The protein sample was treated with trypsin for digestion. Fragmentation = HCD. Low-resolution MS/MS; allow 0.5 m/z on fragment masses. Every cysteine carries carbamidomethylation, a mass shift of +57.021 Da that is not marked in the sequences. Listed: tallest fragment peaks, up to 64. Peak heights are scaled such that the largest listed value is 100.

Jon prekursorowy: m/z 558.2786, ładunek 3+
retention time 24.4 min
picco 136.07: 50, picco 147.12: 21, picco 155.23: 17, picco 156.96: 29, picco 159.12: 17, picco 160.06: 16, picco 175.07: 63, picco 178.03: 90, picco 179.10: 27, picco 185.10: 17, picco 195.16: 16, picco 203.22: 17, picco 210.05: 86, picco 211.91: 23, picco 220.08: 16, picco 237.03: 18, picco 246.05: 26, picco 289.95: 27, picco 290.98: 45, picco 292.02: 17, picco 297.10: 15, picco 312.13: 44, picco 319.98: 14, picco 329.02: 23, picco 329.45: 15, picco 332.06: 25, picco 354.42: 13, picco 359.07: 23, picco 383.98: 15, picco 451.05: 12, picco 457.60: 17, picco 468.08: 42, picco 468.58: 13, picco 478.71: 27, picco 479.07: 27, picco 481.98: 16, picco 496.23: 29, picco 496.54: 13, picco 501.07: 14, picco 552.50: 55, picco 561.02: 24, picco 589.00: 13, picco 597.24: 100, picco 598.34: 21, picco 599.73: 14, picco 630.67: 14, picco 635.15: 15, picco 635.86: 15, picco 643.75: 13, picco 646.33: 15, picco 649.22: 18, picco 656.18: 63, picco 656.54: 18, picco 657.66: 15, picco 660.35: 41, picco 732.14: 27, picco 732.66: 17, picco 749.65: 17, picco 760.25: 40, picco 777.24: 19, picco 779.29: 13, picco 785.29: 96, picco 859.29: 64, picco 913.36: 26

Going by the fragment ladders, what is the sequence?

The 3+ precursor at m/z 558.2786 corresponds to a neutral mass of 1671.814 Da.

The y ions, taken from the C-terminus, build up from water plus a proton (19.018):
y1 175.07: +156.05 = R
y2 246.05: +70.98 = A
y3 359.07: +113.02 = L/I
y4 496.23: +137.16 = H
y5 656.18: +159.95 = C(+57.02)
y6 785.29: +129.11 = E
y7 913.36: +128.07 = K/Q
Last y ion to whole peptide (MH+): 759.46 = a stretch of undetermined residues

b series (read from the N-terminus; start 1.007, a proton):
b ion 468.08: +467.07 = a stretch of undetermined residues
b ion 597.24: +129.16 = E
b ion 760.25: +163.01 = Y

The steps fix <gap 467.07>EY(K/Q)ECHLAR, where a mass stands for residues that they leave open. Any L could be I.

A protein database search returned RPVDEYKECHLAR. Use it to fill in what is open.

The gap of 467.07 is RPVD, calculated 467.249.
Peptide mass: 1671.815 Da (calculated).

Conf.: secure, 99%
Identified fragments: 175.07: y1; 246.05: y2; 359.07: y3; 496.23: y4; 656.18: y5; 785.29: y6; 913.36: y7; 457.60: y7^2+; 468.08: b4; 597.24: b5; 760.25: b6; 237.03: b2-NH3; 552.50: precursor-H2O^3+; 136.07: imm(Y); 598.34: b5 iso1